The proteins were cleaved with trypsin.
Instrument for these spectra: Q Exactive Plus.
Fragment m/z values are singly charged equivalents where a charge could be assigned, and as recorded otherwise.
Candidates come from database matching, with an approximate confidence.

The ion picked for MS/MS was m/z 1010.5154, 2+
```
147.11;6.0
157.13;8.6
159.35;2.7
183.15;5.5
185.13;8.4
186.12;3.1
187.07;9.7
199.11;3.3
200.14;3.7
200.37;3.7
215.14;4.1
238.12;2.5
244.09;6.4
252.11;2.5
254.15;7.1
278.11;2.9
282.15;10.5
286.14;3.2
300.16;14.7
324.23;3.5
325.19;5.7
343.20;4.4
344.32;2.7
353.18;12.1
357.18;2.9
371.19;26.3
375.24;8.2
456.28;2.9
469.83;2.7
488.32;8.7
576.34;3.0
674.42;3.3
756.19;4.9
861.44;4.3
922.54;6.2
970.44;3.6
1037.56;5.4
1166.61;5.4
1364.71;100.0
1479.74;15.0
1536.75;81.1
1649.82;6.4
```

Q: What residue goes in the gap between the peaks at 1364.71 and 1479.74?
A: The gap comes to 115.03. The residue that fits is aspartate (D), residue mass 115.03.

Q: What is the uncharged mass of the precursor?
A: The m/z less the proton mass (1.00728), all multiplied by 2, is 2019.016 Da.

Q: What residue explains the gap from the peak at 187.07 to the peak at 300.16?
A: The difference is 113.09, which corresponds to leucine or isoleucine (L/I), residue mass 113.08.

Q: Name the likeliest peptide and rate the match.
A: {"EGIAIGDPTEDTFSVIVTR": "99%"}

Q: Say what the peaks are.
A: 157.13 (internal-IA-CO) | 185.13 (internal-IA) | 187.07 (b2+) | 199.11 (internal-PT) | 282.15 (b3-H2O+) | 286.14 (internal-IGD) | 300.16 (b3+) | 343.20 (a4+) | 353.18 (b4-H2O+) | 357.18 (internal-AIGD) | 371.19 (b4+) | 375.24 (y3+) | 488.32 (y4+) | 674.42 (y6+) | 922.54 (y8+) | 1037.56 (y9+) | 1166.61 (y10+) | 1364.71 (y12+) | 1479.74 (y13+) | 1536.75 (y14+) | 1649.82 (y15+)

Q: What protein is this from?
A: Oxidoreductase (SAMN05444388_102333, A0A1M5J1H7), residues 151 to 169; number of other genes with the same peptide: 1.

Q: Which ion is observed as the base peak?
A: Identity of m/z 1364.71: y12+ - the last 12 residues (PTEDTFSVIVTR), charge 1+.

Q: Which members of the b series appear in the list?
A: b2, b3 and b4.

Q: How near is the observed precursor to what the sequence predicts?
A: m/z (calc) = 1010.5153; error = +0.1 ppm.